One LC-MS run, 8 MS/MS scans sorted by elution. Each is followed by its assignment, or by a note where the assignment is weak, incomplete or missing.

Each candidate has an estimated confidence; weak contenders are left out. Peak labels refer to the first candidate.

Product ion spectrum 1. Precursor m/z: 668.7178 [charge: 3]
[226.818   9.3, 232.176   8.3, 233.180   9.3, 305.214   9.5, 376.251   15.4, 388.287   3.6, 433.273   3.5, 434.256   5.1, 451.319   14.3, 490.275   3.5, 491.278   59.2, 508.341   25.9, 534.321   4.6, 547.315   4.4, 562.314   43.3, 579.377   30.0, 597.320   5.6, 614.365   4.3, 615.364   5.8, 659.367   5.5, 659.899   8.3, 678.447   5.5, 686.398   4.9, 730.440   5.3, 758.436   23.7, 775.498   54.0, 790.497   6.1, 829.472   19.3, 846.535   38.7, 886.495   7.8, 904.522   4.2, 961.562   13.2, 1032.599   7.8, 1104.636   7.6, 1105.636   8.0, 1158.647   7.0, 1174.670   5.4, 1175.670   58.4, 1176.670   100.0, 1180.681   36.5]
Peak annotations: none
Match: none found
Neutral mass: 2003.132 Da
Part of the spectrum fits: (+304.21)-ADAPVAGK(+304.21), 2+, precursor 668.91. Ions: 451.319 is y1; 491.278 is b2; 508.341 is y2; 562.314 is b3; 579.377 is y3; 659.367 is b4; 678.447 is y4; 758.436 is b5; 775.498 is y5; 829.472 is b6; 846.535 is y6; 886.495 is b7; 961.562 is y7

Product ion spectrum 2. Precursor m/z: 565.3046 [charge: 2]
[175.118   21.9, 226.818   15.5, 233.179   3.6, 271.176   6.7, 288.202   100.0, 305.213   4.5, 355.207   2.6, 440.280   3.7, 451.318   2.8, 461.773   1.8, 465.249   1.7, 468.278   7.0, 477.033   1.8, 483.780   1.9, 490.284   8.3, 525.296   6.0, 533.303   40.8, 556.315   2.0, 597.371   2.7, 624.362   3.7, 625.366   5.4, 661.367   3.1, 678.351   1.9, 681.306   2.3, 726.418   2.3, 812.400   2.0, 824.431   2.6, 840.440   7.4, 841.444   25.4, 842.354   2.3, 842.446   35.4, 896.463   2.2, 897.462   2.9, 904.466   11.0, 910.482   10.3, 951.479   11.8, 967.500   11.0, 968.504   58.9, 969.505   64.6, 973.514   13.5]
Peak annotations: none
Match: unidentified
Neutral mass: 1128.595 Da

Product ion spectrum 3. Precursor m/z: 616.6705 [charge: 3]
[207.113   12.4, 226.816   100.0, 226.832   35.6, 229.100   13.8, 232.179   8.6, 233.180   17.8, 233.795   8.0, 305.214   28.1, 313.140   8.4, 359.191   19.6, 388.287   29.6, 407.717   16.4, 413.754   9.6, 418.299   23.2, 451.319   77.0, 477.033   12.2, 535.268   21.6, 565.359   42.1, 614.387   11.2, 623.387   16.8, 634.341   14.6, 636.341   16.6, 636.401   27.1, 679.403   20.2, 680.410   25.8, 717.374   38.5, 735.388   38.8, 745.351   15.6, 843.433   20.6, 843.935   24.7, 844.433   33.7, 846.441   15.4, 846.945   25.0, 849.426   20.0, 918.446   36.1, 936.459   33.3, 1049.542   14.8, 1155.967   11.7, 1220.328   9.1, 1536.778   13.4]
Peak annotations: none
Match: none found
Neutral mass: 1846.990 Da

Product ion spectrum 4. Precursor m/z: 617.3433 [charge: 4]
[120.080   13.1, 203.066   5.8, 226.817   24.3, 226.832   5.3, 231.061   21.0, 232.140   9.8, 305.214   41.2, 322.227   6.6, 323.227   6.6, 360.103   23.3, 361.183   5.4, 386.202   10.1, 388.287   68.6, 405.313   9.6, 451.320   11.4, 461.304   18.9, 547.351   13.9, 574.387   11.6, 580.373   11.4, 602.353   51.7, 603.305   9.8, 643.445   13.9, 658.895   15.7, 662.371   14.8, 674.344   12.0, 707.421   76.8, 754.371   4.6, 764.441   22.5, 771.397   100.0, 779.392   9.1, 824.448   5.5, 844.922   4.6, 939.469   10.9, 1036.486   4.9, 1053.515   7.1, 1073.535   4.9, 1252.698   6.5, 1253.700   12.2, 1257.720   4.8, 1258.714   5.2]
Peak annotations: none
Match: unassigned
Neutral mass: 2465.344 Da

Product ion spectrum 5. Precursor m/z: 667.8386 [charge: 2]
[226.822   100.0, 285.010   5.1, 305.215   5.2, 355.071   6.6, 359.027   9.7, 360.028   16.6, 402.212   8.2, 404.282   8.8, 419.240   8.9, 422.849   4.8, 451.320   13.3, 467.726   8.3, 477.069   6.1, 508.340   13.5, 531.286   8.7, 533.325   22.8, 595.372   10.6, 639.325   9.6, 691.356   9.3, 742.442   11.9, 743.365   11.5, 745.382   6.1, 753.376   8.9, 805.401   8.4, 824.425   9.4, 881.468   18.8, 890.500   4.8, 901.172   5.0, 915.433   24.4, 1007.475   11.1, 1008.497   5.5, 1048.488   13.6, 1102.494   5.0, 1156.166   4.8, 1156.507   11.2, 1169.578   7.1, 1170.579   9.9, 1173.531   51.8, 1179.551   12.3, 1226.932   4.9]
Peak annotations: 305.215 is whole tag; 402.212 is y3-NH3; 419.240 is y3; 639.325 is y5; 753.376 is b4; 915.433 is y7
Match: (+304.21)-DFEGYPFR
Probability: 75%
Next best: other (confidence 25%)
Neutral mass: 1333.663 Da
Probably mixed in: (+304.21)-LDYQGIYTPDQVER, 3+, precursor 667.68. Ions: 531.286 is y4; 533.325 is b2; 743.365 is y6; 881.468 is b5; 1007.475 is y8

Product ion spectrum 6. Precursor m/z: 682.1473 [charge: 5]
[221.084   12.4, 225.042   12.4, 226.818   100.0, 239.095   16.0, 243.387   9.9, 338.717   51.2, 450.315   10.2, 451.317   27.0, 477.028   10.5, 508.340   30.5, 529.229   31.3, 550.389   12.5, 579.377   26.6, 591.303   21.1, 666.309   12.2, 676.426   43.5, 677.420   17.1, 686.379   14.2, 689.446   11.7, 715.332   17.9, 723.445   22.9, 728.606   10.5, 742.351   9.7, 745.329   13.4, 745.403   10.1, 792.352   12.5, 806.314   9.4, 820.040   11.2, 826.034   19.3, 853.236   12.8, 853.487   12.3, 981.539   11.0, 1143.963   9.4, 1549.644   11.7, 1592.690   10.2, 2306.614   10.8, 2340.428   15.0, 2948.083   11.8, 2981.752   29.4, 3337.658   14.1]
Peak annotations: none
Match: no confident match
Neutral mass: 3405.700 Da

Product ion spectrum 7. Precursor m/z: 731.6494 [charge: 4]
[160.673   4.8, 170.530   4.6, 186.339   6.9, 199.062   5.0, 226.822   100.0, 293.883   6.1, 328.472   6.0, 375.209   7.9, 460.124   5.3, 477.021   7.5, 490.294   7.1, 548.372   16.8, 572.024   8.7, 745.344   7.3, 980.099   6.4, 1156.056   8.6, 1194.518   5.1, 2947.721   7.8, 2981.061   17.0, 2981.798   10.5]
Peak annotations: none
Match: unassigned
Neutral mass: 2922.568 Da

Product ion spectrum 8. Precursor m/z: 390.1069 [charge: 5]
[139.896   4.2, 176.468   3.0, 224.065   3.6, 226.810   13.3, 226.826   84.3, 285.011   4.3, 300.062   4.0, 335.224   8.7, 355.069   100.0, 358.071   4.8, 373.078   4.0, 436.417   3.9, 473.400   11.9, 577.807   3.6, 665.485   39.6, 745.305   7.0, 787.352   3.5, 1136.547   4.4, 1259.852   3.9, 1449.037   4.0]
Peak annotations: none
Match: no peptide assigned
Neutral mass: 1945.498 Da

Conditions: Sample species: Bdellovibrio bacteriovorus HD100. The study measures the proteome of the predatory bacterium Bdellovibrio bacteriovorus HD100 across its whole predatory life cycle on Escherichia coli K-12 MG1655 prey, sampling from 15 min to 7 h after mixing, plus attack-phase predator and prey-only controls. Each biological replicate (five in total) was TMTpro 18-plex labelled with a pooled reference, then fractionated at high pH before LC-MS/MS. Experimental condition: strain: HD100 and K-12 MG1655; material: cell pellet; genotype: wild type; medium: Ca/HEPES buffer. Proteins were proteolysed with trypsin. The peptides were measured on Orbitrap Fusion Lumos.